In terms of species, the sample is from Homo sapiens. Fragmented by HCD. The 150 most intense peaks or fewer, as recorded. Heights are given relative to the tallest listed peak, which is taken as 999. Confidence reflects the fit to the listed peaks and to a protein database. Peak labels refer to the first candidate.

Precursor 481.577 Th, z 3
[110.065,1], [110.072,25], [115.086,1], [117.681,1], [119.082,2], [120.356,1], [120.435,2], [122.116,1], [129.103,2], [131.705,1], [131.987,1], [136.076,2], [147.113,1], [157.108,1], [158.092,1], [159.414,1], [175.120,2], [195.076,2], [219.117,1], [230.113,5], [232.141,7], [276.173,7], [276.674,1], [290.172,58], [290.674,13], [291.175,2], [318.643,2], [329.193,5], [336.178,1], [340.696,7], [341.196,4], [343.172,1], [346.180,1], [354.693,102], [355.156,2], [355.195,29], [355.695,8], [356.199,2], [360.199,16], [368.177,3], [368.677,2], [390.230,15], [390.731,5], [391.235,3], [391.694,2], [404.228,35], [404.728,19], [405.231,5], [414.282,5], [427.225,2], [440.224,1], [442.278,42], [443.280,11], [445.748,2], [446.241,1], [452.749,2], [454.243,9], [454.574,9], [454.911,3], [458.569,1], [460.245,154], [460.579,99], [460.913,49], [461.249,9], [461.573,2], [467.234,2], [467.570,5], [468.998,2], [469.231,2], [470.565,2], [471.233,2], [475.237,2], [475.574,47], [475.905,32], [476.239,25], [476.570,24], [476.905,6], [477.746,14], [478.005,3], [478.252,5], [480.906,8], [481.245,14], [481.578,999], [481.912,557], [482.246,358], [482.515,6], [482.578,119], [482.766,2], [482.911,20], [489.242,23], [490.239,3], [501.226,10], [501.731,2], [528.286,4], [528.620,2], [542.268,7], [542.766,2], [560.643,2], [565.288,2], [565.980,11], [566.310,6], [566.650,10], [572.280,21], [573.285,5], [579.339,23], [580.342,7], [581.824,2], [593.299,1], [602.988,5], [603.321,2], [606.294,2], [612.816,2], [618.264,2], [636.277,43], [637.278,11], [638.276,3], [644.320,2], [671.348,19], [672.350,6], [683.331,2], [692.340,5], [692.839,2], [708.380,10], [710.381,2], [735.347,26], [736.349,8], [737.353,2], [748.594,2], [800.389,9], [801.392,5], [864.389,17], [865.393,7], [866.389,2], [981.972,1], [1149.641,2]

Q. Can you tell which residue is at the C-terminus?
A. R (arginine).

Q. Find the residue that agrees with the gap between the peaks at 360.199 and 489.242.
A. They sit 129.043 apart, and that matches glutamate (E) (residue mass 129.043).

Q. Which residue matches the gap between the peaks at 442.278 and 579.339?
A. gap=137.061; residue=histidine (H); residue mass=137.059

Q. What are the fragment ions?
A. 110.072 -> immonium H, 157.108 -> y1-H2O, 158.092 -> y1-NH3, 175.120 -> y1, 232.141 -> y2, 290.172 -> b5 2+, 290.674 -> b5 2+ M+1, 291.175 -> b5 2+ M+2, 318.643 -> y5 2+, 329.193 -> b3, 336.178 -> y6-CH4SO 2+, 343.172 -> y3-NH3, 346.180 -> b6-NH3 2+, 354.693 -> b6 2+, 355.195 -> b6 2+ M+1, 355.695 -> b6 2+ M+2, 356.199 -> b6 2+ M+3, 360.199 -> y3, 368.177 -> y6 2+, 368.677 -> y6 2+ M+1, 404.228 -> b7 2+, 404.728 -> b7 2+ M+1, 405.231 -> b7 2+ M+2, 414.282 -> a4, 442.278 -> b4, 443.280 -> b4 M+1, 460.245 -> precursor-CH4SO 3+, 460.579 -> precursor-CH4SO 3+ M+1, 460.913 -> precursor-CH4SO 3+ M+2, 461.249 -> precursor-CH4SO 3+ M+3, 469.231 -> b8-NH3 2+, 471.233 -> y4-H2O, 475.574 -> precursor-H2O 3+, 475.905 -> precursor-H2O 3+ M+1, 476.239 -> precursor-H2O 3+ M+2, 476.570 -> precursor-H2O 3+ M+3, 477.746 -> b8 2+, 478.252 -> b8 2+ M+1, 481.578 -> precursor 3+, 481.912 -> precursor 3+ M+1, 482.246 -> precursor 3+ M+2, 482.578 -> precursor 3+ M+3, 489.242 -> y4, 501.226 -> y8 2+, 501.731 -> y8 2+ M+1, 542.268 -> b9 2+, 542.766 -> b9 2+ M+1, 572.280 -> y5-CH4SO, 573.285 -> y5-CH4SO M+1, 579.339 -> b5, 580.342 -> b5 M+1, 606.294 -> b10 2+, 618.264 -> y5-H2O, 636.277 -> y5, 637.278 -> y5 M+1, 638.276 -> y5 M+2, 671.348 -> y6-CH4SO, 672.350 -> y6-CH4SO M+1, 708.380 -> b6, 735.347 -> y6, 736.349 -> y6 M+1, 737.353 -> y6 M+2, 800.389 -> y7-CH4SO, 801.392 -> y7-CH4SO M+1, 864.389 -> y7, 865.393 -> y7 M+1, 866.389 -> y7 M+2

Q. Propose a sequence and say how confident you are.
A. RTAIHEVM(+15.99)EQGR 99%